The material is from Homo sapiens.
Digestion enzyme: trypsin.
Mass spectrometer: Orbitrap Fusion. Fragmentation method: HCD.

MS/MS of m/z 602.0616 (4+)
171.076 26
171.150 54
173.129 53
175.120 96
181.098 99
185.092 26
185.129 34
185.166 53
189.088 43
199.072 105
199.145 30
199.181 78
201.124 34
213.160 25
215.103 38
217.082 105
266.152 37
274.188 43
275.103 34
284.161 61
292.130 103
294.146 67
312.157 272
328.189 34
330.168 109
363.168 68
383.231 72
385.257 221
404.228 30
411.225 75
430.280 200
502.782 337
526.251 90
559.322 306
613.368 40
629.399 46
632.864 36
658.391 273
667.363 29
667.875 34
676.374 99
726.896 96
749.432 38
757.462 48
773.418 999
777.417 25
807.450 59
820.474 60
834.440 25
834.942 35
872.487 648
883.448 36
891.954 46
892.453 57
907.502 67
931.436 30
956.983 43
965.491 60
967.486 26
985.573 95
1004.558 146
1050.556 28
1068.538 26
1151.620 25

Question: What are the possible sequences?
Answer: YQAIFDNTTSLTDKH[Carbamidomethyl]LDPIR
Chance of being right: 0.90
Alternatives: nothing close

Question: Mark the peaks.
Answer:
175.120  y1+
275.103  b2-NH3+
292.130  b2+
363.168  b3+
385.257  y3+
404.228  y6++
613.368  y5+
667.363  y11-H2O++
676.374  y11++
726.896  y12++
777.417  y13++
807.450  y6+
834.440  y14++
834.942  y14++ M+1
883.448  y15-NH3++
891.954  y15++
892.453  y15++ M+1
956.983  y16-NH3++
965.491  y16++
1151.620  y9+

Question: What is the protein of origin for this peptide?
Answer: Receptor-interacting serine/threonine-protein kinase 1 (RIPK1, Q13546), residues 572 to 591.

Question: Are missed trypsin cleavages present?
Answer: 1 (after K14).

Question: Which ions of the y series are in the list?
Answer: y1, y3, y5, y6, y9, y11, y12, y13, y14, y15 and y16.

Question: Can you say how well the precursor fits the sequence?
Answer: Computed m/z 602.0578, giving +6.2 ppm error.